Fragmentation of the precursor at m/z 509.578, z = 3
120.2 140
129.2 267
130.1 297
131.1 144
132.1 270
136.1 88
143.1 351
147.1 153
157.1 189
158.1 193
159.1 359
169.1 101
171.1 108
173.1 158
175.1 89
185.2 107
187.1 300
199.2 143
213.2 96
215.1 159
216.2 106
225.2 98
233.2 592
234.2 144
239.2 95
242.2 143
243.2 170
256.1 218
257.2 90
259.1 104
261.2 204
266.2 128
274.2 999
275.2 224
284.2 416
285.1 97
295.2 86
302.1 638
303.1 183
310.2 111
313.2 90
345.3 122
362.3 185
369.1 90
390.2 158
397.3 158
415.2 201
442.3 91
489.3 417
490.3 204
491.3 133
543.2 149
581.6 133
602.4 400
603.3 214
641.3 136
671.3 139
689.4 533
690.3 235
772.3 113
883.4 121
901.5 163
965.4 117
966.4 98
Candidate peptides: {"DWFIEM(+15.99)PTESKK": "99%"}
Calculated mass: 1525.7123 Da
Matched intensity: 30%
From protein: Microtubule-associated protein 2 (Map2, P20357)
Protein's organism: Mus musculus
Interpreted peaks: a2 at 274.2 | b2 at 302.1 | y6 at 689.4 | b2-H2O at 284.2 | imm. W at 159.1 | y6 isotope at 690.3 | y3 at 362.3 | y1 at 147.1 | imm. F at 120.2 | y6^2+ at 345.3 | y8 at 965.4

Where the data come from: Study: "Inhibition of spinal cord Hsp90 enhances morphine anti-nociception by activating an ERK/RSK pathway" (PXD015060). The analysed material came from Mus musculus. Conditions of this sample: material: spinal cord lysate; extract: SDS-PAGE gel slice, in-gel trypsin digest. The spectra were recorded on Orbitrap Fusion Lumos. Low-resolution MS/MS; allow 0.5 m/z on fragment masses.